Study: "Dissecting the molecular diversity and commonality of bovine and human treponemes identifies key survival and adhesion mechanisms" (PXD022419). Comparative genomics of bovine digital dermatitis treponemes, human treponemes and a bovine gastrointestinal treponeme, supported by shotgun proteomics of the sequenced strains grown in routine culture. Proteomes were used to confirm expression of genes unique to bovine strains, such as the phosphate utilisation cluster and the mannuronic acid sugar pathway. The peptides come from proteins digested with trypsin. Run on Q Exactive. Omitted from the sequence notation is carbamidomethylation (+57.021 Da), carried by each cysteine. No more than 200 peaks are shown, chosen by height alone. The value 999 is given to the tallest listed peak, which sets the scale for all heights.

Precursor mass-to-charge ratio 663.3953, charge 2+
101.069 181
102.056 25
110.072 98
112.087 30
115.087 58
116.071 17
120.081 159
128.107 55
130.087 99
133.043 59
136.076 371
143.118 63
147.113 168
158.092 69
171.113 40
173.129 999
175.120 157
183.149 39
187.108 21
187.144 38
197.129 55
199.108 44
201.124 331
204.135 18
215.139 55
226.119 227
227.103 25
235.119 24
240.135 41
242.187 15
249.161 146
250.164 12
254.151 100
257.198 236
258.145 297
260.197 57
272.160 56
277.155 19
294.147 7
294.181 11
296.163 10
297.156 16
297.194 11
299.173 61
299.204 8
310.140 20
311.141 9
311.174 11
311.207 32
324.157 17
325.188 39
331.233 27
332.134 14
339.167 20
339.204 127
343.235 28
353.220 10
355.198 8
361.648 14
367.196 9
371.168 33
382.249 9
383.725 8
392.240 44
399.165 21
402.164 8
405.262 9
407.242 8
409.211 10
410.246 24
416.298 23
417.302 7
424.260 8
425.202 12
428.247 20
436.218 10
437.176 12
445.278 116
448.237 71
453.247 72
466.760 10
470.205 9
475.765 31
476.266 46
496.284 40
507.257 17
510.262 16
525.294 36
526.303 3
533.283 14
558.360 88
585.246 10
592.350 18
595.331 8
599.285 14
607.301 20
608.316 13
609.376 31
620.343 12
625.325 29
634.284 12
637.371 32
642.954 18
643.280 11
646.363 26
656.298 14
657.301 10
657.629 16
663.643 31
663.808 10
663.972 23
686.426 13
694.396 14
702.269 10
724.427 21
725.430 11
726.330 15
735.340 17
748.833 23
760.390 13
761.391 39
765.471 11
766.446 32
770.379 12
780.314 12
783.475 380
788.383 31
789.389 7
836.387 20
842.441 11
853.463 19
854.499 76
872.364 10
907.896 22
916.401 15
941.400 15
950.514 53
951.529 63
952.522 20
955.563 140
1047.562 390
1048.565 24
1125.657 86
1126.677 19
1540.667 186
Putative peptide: TVGLTAPQINALK (secure)
PTMs: none
Elemental formula: C59H104N16O18
Explained intensity: 52%
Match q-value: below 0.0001
Protein: S-adenosyl-l-methionine hydroxide adenosyltransferase C-terminal domain-containing protein (HMPREF9195_00383, A0AA87TH62)
Location: 352-364
Residues whose order the peaks leave open: T1-V2
Fragment assignments: 147.113 [y1]; 260.197 [y2]; 331.233 [y3]; 445.278 [y4]; 558.360 [y5]; 686.426 [y6]; 783.475 [y7]; 392.240 [y7 2+]; 854.499 [y8]; 955.563 [y9]; 1125.657 [y11]; 201.124 [b2]; 258.145 [b3]; 130.087 [y1-NH3]; 242.187 [y2-H2O]; 428.247 [y4-NH3]; 766.446 [y7-NH3]; 383.725 [y7-NH3 2+]; 240.135 [b3-H2O]; 353.220 [b4-H2O]; 173.129 [a2]; 143.118 [internal-GL-CO]; 171.113 [internal-GL]; 187.144 [internal-LT-CO]; 197.129 [internal-LT-H2O]; 215.139 [internal-LT]; 226.119 [internal-PQ]; 254.151 [internal-GLT-H2O]; 272.160 [internal-GLT]; 297.156 [internal-APQ]; 299.173 [internal-INA]; 339.204 [internal-PQI]; 453.247 [internal-PQIN]; 637.371 [internal-PQINAL]; 101.069 [Imm-Q]